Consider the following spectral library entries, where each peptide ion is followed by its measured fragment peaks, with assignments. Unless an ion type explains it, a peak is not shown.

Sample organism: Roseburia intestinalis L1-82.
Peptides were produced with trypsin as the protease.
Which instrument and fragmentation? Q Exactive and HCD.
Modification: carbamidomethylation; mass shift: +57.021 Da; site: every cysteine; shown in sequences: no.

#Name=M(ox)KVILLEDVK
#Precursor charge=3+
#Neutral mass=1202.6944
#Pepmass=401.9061
m/z,intensity [%],Annotation
86.097,100.0,imm(L/I)
246.181,21.0,y2
129.102,19.4,y1-H2O
147.113,18.7,y1
84.081,16.4,imm(K-NH3)
488.290,16.2,b4
603.333,13.3,y5
490.251,12.2,y4
375.205,10.0,b3
358.160,8.7,int LED
130.086,7.0,y1-NH3
601.372,6.5,b5
276.138,6.1,b2
472.240,5.2,y4-H2O
361.207,5.0,y3
245.076,4.9,int ED
102.055,3.3,imm(E)
716.418,3.3,y6
243.134,3.0,int LE
424.292,2.8,b4-CH4SO
215.139,2.7,int LE-CO
84.045,2.4,imm(E-H2O)
Conf.: confident, 99%